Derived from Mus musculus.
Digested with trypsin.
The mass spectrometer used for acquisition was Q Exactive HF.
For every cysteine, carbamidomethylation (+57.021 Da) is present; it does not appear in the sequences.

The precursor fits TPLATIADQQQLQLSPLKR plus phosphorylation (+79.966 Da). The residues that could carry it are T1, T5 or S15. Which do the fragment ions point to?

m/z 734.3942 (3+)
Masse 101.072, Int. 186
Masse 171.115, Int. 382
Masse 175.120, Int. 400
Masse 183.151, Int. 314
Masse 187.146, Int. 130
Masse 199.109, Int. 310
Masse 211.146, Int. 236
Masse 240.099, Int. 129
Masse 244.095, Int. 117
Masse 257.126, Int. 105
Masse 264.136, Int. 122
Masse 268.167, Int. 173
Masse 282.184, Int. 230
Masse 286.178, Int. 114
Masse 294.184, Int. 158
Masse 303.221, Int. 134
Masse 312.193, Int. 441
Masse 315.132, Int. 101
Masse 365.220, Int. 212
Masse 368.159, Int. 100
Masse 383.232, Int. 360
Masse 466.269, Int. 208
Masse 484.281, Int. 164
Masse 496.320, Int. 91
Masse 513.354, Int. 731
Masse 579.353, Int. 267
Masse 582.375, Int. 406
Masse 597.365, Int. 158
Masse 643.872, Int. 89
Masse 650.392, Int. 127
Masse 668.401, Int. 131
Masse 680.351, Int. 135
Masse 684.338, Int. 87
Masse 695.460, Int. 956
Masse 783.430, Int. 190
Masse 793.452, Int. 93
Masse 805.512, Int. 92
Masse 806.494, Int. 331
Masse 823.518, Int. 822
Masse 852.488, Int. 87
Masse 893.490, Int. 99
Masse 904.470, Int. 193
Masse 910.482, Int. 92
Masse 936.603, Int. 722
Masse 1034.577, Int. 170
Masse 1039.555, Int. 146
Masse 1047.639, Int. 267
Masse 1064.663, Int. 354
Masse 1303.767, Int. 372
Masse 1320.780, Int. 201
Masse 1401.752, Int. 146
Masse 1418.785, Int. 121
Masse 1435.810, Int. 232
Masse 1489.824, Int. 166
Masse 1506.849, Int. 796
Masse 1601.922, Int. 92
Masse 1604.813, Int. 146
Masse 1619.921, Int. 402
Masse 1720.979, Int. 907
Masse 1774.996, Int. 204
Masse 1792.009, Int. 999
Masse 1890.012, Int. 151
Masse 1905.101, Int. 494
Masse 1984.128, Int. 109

Supporting ion data: b5 at 484.281, b8 at 783.430 and y8 at 1034.577. Fit: S15, not T5. b2 at 199.109, b3 at 312.193 and b4 at 383.232 can be explained by S15 but not by T1. The modification sits at S15, so the peptide is TPLATIADQQQLQLS[+79.9663]PLKR.

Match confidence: 0.90
Assignments:
- 101.072: imm. Q
- 171.115: a2
- 175.120: y1
- 183.151: internal PL-CO
- 199.109: b2
- 211.146: internal PL
- 244.095: internal DQ
- 257.126: internal QQ
- 268.167: internal LAT-H2O
- 282.184: internal PLA
- 286.178: internal LAT
- 294.184: b3-H2O
- 312.193: b3
- 315.132: internal ADQ
- 365.220: b4-H2O
- 383.232: b4
- 466.269: b5-H2O
- 484.281: b5
- 513.354: y4
- 579.353: b6-H2O
- 582.375: y5-H3PO4
- 597.365: b6
- 650.392: b7-H2O
- 668.401: b7
- 680.351: y5
- 695.460: y6-H3PO4
- 783.430: b8
- 823.518: y7-H3PO4
- 904.470: y7-NH3
- 936.603: y8-H3PO4
- 1034.577: y8
- 1039.555: b10
- 1064.663: y9-H3PO4
- 1320.780: y11-H3PO4
- 1435.810: y12-H3PO4
- 1506.849: y13-H3PO4
- 1604.813: y13
- 1619.921: y14-H3PO4
- 1720.979: y15-H3PO4
- 1792.009: y16-H3PO4
- 1890.012: y16
- 1905.101: y17-H3PO4